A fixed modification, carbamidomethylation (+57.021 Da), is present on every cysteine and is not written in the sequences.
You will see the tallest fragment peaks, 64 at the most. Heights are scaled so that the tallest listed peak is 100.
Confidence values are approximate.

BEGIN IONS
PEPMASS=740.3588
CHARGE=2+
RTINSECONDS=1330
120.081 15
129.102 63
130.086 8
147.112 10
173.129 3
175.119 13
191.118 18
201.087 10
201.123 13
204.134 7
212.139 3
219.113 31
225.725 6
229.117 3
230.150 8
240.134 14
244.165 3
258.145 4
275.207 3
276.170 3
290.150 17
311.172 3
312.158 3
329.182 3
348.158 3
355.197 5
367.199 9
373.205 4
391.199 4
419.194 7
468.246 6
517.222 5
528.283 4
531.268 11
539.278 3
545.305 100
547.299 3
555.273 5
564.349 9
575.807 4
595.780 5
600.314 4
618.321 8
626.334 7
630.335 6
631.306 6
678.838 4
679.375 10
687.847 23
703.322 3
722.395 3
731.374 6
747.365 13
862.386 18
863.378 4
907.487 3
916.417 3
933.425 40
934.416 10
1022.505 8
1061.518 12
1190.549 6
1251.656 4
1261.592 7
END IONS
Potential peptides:
  AFAEKADSDPSSVR, 99%
Mods: none | Theoretical neutral mass: 1478.7001 Da | Mass error: +2.0 ppm | Bond coverage: 8 of 13 | Observed mass: 1478.703 Da
Peak annotations: 545.31 -> y5, 933.43 -> y9, 219.11 -> b2, 862.39 -> y8, 191.12 -> a2, 290.15 -> b3, 120.08 -> imm(F), 240.13 -> internal-EK-H2O, 747.37 -> y7, 175.12 -> y1, 1061.52 -> y10, 531.27 -> y10++, 201.09 -> internal-AE, 618.32 -> b6, 230.15 -> internal-EK-CO, 419.19 -> b4, 1261.59 -> y12, 1190.55 -> y11, 631.31 -> y12++, 595.78 -> y11++, 528.28 -> y5-NH3, 600.31 -> b6-H2O, 391.20 -> a4, 258.15 -> internal-EK, 916.42 -> y9-NH3, 311.17 -> internal-AEK-H2O, 329.18 -> internal-AEK

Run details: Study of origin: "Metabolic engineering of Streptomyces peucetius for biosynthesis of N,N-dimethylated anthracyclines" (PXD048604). Derived from Streptomyces peucetius subsp. caesius. The peptides result from digestion with trypsin. Fragment spectra were generated by HCD and measured on Q Exactive HF.